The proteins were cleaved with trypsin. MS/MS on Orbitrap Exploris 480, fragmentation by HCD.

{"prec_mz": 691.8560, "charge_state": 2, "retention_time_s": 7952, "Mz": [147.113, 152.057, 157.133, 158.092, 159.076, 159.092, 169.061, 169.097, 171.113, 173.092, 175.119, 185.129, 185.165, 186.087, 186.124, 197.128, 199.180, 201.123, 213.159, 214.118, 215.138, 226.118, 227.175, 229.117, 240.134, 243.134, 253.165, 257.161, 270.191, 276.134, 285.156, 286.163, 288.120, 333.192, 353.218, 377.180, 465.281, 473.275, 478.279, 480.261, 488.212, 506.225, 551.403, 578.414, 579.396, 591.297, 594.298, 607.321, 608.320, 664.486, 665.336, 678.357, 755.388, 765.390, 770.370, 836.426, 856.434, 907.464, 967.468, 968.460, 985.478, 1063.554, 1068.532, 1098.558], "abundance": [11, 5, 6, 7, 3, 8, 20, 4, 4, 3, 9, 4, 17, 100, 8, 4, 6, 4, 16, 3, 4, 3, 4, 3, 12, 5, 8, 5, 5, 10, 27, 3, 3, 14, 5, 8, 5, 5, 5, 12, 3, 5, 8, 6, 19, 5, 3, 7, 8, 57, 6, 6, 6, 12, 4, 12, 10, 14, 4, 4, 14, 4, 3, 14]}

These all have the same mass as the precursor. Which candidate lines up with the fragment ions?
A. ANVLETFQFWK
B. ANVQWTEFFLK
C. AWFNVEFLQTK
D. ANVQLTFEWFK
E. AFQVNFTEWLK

A
Matching the b and y ions to the spectrum gives 10 for A, 4 for B, 1 for C, 5 for D and 1 for E.

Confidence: near certain, 99%
Fragment ions: 147.113 = y1, 333.192 = y2, 480.261 = y3, 608.320 = y4, 755.388 = y5, 856.434 = y6, 985.478 = y7, 1098.558 = y8, 186.087 = b2, 285.156 = b3, 591.297 = y4-NH3, 967.468 = y7-H2O, 968.460 = y7-NH3, 169.061 = b2-NH3, 158.092 = a2, 257.161 = a3, 185.165 = int(VL-CO), 186.124 = int(NV-CO), 213.159 = int(VL), 214.118 = int(NV), 215.138 = int(LE-CO), 243.134 = int(LE), 276.134 = int(FQ), 377.180 = int(TFQ), 506.225 = int(ETFQ), 159.092 = immonium W